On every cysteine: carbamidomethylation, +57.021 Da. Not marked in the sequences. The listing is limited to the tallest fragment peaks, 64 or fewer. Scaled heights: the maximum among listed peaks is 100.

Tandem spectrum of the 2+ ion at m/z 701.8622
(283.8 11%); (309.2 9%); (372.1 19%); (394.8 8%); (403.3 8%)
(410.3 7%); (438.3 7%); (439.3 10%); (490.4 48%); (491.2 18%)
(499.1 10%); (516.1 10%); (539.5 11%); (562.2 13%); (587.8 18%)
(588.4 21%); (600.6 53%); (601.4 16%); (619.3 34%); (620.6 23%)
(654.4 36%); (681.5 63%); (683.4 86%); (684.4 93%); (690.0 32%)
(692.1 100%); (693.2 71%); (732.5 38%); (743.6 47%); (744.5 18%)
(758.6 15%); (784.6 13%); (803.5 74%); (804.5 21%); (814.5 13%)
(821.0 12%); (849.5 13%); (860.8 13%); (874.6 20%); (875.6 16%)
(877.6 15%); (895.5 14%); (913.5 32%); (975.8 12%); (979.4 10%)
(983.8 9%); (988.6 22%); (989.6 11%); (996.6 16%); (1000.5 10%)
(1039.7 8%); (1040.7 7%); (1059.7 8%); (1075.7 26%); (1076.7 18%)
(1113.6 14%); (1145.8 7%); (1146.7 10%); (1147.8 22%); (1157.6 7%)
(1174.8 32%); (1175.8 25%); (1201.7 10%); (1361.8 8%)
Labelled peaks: y3 (403.3) | y4 (490.4) | y5 (619.3) | y6 (732.5) | y7 (803.5) | y8 (874.6) | y9 (988.6) | y10 (1075.7) | y11 (1174.8) | b6 (600.6) | b8 (784.6) | b9 (913.5) | b10 (1000.5) | b11 (1113.6) | y11-NH3 (1157.6) | b7-NH3 (654.4) | b9-H2O (895.5) | y4 M+1 (491.2) | y7 M+1 (804.5) | y9 M+1 (989.6) | y10 M+1 (1076.7) | y11 M+1 (1175.8)
First choice: VEVSNAAIESLDR 99%
Modified residues: none; Chemical formula: C58H99N17O23; Share of listed intensity explained: 38%; Bonds covered: 10 of 12; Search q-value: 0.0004; Order not shown by the fragments: V1-E2, D12-R13

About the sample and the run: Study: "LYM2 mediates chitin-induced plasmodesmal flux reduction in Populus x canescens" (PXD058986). In terms of species, the sample is from Populus tremula x Populus alba. Sample details: strain: INRA 717-1B4; material: leaf; extract: chitin bead affinity pull-down, SDS-PAGE gel slice in-gel tryptic digest. The sample was digested using trypsin. Acquisition instrument: LTQ Orbitrap Velos. Fragment tolerance: 0.5 m/z.